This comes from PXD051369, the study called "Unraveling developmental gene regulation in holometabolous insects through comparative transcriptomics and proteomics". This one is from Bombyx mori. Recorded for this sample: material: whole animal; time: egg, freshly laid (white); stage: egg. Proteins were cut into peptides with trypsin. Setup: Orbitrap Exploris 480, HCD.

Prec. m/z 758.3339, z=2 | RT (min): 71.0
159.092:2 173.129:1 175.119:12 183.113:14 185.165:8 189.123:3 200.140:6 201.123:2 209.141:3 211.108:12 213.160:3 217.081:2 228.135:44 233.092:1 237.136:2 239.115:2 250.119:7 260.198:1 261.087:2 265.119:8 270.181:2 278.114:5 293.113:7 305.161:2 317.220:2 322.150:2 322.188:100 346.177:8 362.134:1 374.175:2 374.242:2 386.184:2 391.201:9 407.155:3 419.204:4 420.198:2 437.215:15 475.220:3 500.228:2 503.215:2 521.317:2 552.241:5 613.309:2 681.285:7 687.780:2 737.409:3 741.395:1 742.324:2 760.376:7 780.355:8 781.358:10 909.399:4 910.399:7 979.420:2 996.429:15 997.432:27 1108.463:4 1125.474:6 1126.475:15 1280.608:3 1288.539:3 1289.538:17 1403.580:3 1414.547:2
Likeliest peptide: LNYESEVEDN[+0.9840]FR (99%)
Modifications: deamidation on N10; Chemical formula: C65H94N16O26; Theoretical neutral mass: 1514.6525 Da; Matched intensity: 61%; Backbone bonds with an ion: 10 of 11; From protein: Fibroinase (Q6T9Z7); Protein positions: 36-47; Order taken from the database: L1-N2
Ions assigned: y(1)+ at 175.119 | y(2)+ at 322.188 | y(3)+ at 437.215 | y(4)+ at 552.241 | y(5)+ at 681.285 | y(6)+ at 780.355 | y(7)+ at 909.399 | y(8)+ at 996.429 | y(9)+ at 1125.474 | y(10)+ at 1288.539 | b(2)+ at 228.135 | b(3)+ at 391.201 | y(2)-NH3+ at 305.161 | y(3)-H2O+ at 419.204 | b(2)-NH3+ at 211.108 | b(3)-NH3+ at 374.175 | b(4)-NH3+ at 503.215 | a(2)+ at 200.140 | int. ES at 217.081 | int. NY-CO at 250.119 | int. YE-CO at 265.119 | int. NY at 278.114 | int. YE at 293.113 | int. NYE at 407.155